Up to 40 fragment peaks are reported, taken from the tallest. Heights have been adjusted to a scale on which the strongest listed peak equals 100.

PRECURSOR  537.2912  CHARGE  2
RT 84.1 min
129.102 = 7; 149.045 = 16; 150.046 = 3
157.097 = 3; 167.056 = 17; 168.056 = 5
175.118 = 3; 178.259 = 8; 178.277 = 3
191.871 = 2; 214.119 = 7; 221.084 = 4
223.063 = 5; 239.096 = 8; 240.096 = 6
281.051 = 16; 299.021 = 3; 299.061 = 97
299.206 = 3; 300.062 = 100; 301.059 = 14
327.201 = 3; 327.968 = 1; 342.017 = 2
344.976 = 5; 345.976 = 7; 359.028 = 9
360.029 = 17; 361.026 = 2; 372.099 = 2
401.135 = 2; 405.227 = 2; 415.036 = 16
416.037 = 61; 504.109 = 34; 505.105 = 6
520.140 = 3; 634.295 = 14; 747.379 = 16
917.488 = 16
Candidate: [Carbamyl]-IGLINDMVR
Certainty: low, 40%
Annotated peaks: a1 = 129.10; b1 = 157.10; y1 = 175.12; b2 = 214.12; a3 = 299.21; b3 = 327.20; y3 = 405.23; y5 = 634.30; y6 = 747.38; y8 = 917.49

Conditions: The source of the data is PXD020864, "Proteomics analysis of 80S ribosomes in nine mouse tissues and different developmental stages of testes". Material from Mus musculus was analysed. 80S monosomes isolated; proteins extracted in urea buffer, trypsin digested, desalted on tC18 Sep-Pak; nanoLC (Easy-nLC 1200, PepMap C18 trap and 25 cm analytical column) coupled to Orbitrap Fusion Lumos. Experimental condition: material: kidney; time: adult; extract: 80S ribosome (monosome) proteins. The digestion used trypsin. Measured on Orbitrap Fusion Lumos (HCD).